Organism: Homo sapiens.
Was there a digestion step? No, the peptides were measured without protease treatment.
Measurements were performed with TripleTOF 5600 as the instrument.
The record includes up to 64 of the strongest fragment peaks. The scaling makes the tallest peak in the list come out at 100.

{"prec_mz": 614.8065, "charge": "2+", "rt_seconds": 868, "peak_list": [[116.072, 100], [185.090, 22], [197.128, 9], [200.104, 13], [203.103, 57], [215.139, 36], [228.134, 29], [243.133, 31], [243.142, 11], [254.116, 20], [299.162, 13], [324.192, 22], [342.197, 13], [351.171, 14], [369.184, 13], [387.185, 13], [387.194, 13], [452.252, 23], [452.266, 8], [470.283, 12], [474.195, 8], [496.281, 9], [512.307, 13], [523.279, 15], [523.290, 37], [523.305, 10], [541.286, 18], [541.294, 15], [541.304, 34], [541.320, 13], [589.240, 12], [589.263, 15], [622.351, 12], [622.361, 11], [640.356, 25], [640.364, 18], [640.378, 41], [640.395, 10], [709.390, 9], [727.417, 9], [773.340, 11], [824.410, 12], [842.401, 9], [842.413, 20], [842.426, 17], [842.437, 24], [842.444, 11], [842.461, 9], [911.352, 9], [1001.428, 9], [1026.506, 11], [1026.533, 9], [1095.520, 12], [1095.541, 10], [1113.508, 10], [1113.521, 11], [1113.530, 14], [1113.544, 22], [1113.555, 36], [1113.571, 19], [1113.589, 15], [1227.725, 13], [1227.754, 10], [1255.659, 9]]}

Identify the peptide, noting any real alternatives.
ELVQAVSDPSSP, probability 0.99

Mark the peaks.
y1 116.07 | y2 203.10 | b5-H2O 523.29 | a2 215.14 | b2 243.13 | VQ internal 228.13 | b4-H2O 452.25 | b3-H2O 324.19 | y2-H2O 185.09 | b11 1113.54 | b6 640.36 | b8 842.43 | b5 541.29 | y4-H2O 369.18 | b3 342.20 | QA internal 200.10 | y4 387.19 | y6 589.24 | b6-H2O 622.35 | b8-H2O 824.41 | b10 1026.51 | b11-H2O 1095.54 | b7-H2O 709.39 | b7 727.42

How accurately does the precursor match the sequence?
The error is +0.1 ppm, given a calculated m/z of 614.8064.

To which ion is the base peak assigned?
Peak m/z 116.072 -> y1: the last residue (P), charge 1+.

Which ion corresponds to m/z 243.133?
The annotation at m/z 243.133 is b2, which stands for the first 2 residues (EL), charge 1+.

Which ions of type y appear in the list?
y1, y2, y4 and y6.